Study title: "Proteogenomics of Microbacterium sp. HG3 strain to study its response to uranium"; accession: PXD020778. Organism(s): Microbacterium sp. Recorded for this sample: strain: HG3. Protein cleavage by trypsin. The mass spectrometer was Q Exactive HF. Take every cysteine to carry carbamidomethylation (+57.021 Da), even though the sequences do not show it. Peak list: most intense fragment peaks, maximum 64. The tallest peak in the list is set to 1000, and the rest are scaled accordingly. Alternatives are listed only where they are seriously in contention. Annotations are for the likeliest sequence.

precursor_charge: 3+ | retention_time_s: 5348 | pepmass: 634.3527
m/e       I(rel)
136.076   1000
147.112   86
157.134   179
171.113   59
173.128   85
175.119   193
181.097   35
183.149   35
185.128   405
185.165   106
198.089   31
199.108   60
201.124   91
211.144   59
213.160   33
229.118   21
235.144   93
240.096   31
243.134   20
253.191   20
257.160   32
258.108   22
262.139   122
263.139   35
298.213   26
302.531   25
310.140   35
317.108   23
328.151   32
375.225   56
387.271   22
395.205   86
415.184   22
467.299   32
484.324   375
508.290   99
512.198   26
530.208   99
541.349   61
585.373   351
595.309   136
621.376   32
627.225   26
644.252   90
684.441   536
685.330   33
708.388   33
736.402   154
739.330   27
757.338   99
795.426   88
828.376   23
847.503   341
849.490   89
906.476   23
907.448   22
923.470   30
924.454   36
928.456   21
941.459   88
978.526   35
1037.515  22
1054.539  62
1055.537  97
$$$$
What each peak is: 175.119 y1; 387.271 y3; 484.324 y4; 585.373 y5; 684.441 y6; 847.503 y7; 185.128 b2; 298.213 b3; 941.459 b9; 1054.539 b10; 257.160 y2-NH3; 467.299 y4-NH3; 1037.515 b10-NH3; 157.134 a2; 171.113 int(PT-CO); 173.128 int(VT-CO); 181.097 int(PT-H2O); 183.149 int(LP-CO); 185.165 int(LV-CO); 199.108 int(PT); 201.124 int(VT); 211.144 int(LP); 213.160 int(LV); 235.144 int(YV-CO); 263.139 int(YV); 310.140 int(PTE-H2O); 317.108 int(SDN); 328.151 int(PTE); 415.184 int(PTES); 530.208 int(PTESD); 644.252 int(PTESDN); 136.076 imm. Y
Sequence: LALPTESDNLYVTPLVR
Confidence in the match: high, 99%
Mods: none | Chemical formula: C86H141N21O27 | Theoretical neutral mass: 1900.0306 Da | Error: +3.0 ppm | Share of listed intensity explained: 73% | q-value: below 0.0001 | Measured neutral mass: 1900.036 Da